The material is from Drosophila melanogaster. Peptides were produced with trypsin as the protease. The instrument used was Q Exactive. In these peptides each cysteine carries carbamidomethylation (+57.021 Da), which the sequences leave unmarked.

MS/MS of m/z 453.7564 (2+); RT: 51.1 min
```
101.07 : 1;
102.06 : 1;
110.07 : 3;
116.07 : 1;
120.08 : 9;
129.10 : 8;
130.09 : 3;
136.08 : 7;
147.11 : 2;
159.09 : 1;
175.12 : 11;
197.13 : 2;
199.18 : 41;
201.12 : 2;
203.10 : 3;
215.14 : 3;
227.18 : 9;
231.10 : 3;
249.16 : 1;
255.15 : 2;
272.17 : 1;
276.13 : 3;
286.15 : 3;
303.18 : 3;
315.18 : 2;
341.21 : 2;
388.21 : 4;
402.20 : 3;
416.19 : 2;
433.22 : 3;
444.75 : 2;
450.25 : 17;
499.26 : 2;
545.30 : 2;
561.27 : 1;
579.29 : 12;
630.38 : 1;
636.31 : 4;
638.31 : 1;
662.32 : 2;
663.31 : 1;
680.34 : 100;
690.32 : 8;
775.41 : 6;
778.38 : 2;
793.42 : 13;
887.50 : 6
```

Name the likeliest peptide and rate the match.
LLTEFQR (secure)

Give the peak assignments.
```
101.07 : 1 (Q immonium);
102.06 : 1 (E immonium);
110.07 : 3 (?);
116.07 : 1 (?);
120.08 : 9 (F immonium);
129.10 : 8 (?);
130.09 : 3 (?);
136.08 : 7 (?);
147.11 : 2 (?);
159.09 : 1 (?);
175.12 : 11 (y1);
197.13 : 2 (internal LT-H2O);
199.18 : 41 (a2);
201.12 : 2 (?);
203.10 : 3 (internal TE-CO);
215.14 : 3 (internal LT);
227.18 : 9 (b2);
231.10 : 3 (internal TE);
249.16 : 1 (?);
255.15 : 2 (?);
272.17 : 1 (?);
276.13 : 3 (internal FQ);
286.15 : 3 (y2-NH3);
303.18 : 3 (y2);
315.18 : 2 (?);
341.21 : 2 (?);
388.21 : 4 (y6-H2O²⁺);
402.20 : 3 (?);
416.19 : 2 (?);
433.22 : 3 (y3-NH3);
444.75 : 2 (prec-H2O²⁺);
450.25 : 17 (y3);
499.26 : 2 (?);
545.30 : 2 (?);
561.27 : 1 (?);
579.29 : 12 (y4);
630.38 : 1 (?);
636.31 : 4 (?);
638.31 : 1 (?);
662.32 : 2 (y5-H2O);
663.31 : 1 (y5-NH3);
680.34 : 100 (y5);
690.32 : 8 (?);
775.41 : 6 (y6-H2O);
778.38 : 2 (?);
793.42 : 13 (y6);
887.50 : 6 (?)
```

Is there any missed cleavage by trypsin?
It has none.